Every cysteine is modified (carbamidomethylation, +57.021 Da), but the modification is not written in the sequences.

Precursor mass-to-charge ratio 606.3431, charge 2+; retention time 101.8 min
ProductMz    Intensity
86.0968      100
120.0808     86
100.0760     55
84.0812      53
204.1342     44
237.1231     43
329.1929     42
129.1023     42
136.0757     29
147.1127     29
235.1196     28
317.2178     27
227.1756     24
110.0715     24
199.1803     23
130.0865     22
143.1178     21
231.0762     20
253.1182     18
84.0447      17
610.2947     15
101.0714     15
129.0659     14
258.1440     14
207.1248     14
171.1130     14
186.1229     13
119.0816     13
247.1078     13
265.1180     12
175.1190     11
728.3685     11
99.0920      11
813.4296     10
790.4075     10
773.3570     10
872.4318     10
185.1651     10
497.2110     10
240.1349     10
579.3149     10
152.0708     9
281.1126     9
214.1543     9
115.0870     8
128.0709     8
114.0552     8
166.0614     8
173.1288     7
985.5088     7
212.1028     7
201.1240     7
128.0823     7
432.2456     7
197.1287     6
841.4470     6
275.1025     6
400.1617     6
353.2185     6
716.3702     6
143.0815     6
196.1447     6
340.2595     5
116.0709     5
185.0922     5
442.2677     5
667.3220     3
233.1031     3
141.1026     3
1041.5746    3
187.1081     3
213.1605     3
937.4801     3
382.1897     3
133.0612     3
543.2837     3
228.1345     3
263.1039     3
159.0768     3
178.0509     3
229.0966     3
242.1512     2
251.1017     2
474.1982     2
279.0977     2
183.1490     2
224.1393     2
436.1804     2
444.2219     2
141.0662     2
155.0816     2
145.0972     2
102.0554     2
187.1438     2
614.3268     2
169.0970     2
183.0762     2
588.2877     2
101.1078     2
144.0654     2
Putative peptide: AVSLLNAVDPGR
ID confidence: confident, 99%
Mods: none; Formula: C52H90N16O17; Calculated monoisotopic mass: 1210.6670 Da; Share of listed intensity explained: 20%; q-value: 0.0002; Species: Taeniopygia guttata; Measured neutral mass: 1210.672 Da
Explained peaks: y1 +R at 175.1190; y3 +PG at 329.1929; y4 +D at 444.2219; y5 +V at 543.2837; y6 +A at 614.3268; y7 +N at 728.3685; y8 +L at 841.4470; y10 +SL at 1041.5746; b2 +AV at 171.1130; b3 +S at 258.1440; b3-H2O at 240.1349; b4-H2O at 353.2185; a2 at 143.1178; imm(L/I) at 86.0968

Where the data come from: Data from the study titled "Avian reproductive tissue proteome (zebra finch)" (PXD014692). Sample from Taeniopygia guttata. Conditions of this sample: run type: fraction series; extract: RIPA buffer protein extract, SDS-PAGE in-gel tryptic digest. For digestion, trypsin was used. Mass spectrometer: Q Exactive. Fragmentation method: HCD.